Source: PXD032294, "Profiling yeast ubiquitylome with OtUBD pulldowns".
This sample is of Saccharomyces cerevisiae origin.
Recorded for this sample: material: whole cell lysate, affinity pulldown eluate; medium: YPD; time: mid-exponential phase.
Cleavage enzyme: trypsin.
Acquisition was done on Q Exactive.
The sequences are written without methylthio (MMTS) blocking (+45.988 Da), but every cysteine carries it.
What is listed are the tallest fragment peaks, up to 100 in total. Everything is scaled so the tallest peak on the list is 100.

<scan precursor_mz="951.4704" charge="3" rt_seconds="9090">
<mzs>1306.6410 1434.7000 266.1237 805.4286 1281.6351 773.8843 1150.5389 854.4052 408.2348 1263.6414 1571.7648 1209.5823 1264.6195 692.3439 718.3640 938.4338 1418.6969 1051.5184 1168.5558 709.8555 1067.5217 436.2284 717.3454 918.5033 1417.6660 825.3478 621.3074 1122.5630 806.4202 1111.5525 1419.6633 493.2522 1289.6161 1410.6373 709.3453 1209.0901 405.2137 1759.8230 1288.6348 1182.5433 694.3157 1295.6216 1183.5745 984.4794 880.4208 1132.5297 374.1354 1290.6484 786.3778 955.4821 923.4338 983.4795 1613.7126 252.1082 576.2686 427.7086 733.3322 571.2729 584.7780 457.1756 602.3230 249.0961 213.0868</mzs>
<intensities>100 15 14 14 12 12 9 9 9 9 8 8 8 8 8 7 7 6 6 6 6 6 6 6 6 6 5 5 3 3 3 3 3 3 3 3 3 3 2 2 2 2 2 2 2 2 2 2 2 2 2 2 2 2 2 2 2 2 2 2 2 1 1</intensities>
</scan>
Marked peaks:
internal NH: 252.11
internal HQ: 266.12
a4: 408.23
b4: 436.23
b5: 493.25
b11-NH3^2: 576.27
b11^2: 584.78
b6: 621.31
b7: 692.34
y5: 694.32
y12-NH3^2: 709.35
b13^2: 709.86
b14^2: 773.88
y13^2: 786.38
b8: 805.43
y6: 825.35
b9: 918.50
y7: 938.43
y8: 1051.52
b10: 1067.52
y9: 1122.56
b11-H2O: 1150.54
b11: 1168.56
y21^2: 1209.09
y10: 1209.58
b12-H2O: 1263.64
b12-NH3: 1264.62
b12: 1281.64
y11-H2O: 1288.63
y11-NH3: 1289.62
y11: 1306.64
y12-NH3: 1417.67
b13: 1418.70
y12: 1434.70
y13: 1571.76
Likeliest peptide: LANHGQAILCTIHQPSAILMQEFDR
Est. probability: 99%
Mods: only the fixed ones; Theoretical neutral mass: 2851.3932 Da; Source protein: Pleiotropic ABC efflux transporter of multiple drugs (PDR5, P33302); Protein's organism: Saccharomyces cerevisiae; Observed mass: 2851.389 Da; Stretches of unproven order: L1-H4, Q21-R25